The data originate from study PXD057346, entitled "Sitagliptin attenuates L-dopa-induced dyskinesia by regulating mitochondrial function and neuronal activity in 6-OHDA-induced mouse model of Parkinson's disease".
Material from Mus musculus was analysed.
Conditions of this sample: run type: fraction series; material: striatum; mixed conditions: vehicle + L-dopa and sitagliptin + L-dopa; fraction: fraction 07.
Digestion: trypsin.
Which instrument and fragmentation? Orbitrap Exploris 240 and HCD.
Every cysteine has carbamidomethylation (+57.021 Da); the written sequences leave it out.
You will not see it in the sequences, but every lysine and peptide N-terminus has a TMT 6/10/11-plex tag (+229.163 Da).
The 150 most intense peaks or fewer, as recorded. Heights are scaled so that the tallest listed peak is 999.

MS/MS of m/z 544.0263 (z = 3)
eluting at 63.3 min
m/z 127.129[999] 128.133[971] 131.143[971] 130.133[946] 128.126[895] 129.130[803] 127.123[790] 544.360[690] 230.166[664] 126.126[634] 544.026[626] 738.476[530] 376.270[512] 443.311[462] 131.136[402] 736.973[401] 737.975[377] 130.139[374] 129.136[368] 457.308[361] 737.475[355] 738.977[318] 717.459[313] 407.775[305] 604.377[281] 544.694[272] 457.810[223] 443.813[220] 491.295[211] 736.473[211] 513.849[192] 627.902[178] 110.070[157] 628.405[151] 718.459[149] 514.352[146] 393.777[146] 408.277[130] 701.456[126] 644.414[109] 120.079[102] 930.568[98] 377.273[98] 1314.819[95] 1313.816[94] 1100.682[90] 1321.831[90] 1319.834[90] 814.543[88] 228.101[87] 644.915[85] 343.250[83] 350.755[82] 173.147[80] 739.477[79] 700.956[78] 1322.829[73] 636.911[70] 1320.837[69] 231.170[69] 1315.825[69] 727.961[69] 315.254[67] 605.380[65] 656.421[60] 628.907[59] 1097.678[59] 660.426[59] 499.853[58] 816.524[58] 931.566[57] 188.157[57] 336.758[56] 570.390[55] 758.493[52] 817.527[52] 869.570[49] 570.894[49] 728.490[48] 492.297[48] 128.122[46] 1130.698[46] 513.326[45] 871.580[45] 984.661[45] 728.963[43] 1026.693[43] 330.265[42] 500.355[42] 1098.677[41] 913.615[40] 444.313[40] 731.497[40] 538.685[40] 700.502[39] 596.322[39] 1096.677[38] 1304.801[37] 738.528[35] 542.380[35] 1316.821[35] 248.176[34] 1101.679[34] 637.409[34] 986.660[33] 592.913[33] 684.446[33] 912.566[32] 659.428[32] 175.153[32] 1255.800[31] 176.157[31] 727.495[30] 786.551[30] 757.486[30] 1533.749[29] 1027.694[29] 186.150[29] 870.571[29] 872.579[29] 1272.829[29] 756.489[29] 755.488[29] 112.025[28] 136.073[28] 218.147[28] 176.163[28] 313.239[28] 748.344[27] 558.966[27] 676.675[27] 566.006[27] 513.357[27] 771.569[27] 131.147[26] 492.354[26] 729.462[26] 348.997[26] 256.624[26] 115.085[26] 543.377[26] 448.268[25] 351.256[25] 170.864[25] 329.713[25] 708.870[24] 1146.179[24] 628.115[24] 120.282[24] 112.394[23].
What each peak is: 376.270 = y_1; 491.295 = y_2; 604.377 = y_3; 717.459 = y_4; 816.524 = y_5; 930.568 = y_6; 644.414 = y_7++; 343.250 = b_1; 700.502 = b_2; 350.755 = b_2++; 814.543 = b_3; 407.775 = b_3++; 913.615 = b_4; 457.308 = b_4++; 1026.693 = b_5; 513.849 = b_5++; 570.390 = b_6++; 627.902 = b_7++; 912.566 = y_6-H2O; 315.254 = a_1; 786.551 = a_3; 544.026 = precursor+++; 684.446 = internal KNVL; 230.166 = tag ion; 126.126 = reporter ion; 127.123 = reporter ion; 127.129 = reporter ion; 128.122 = reporter ion; 128.126 = reporter ion; 128.133 = reporter ion; 129.130 = reporter ion; 129.136 = reporter ion; 130.133 = reporter ion; 130.139 = reporter ion; 131.136 = reporter ion; 131.143 = reporter ion; 131.147 = reporter ion; 231.170 = tag ion isotope; 351.256 = b_2++ isotope; 377.273 = y_1 isotope; 408.277 = b_3++ isotope; 457.810 = b_4++ isotope; 492.297 = y_2 isotope; 514.352 = b_5++ isotope; 544.360 = precursor+++ isotope; 544.694 = precursor+++ 2nd isotope; 570.894 = b_6++ isotope; 605.380 = y_3 isotope; 628.405 = b_7++ isotope; 628.907 = b_7++ 2nd isotope; 644.915 = y_7++ isotope; 718.459 = y_4 isotope; 817.527 = y_5 isotope; 931.566 = y_6 isotope; 1027.694 = b_5 isotope
Top candidate: LKNVLLDK - 99%
Modifications: only the fixed ones
Elemental formula: C67[13C]12H139N14[15N]3O18
Monoisotopic mass: 1629.0798 Da
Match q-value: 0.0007
From protein: Dual serine/threonine and tyrosine protein kinase (Dstyk, Q6XUX1)
Neutral mass: 1629.057 Da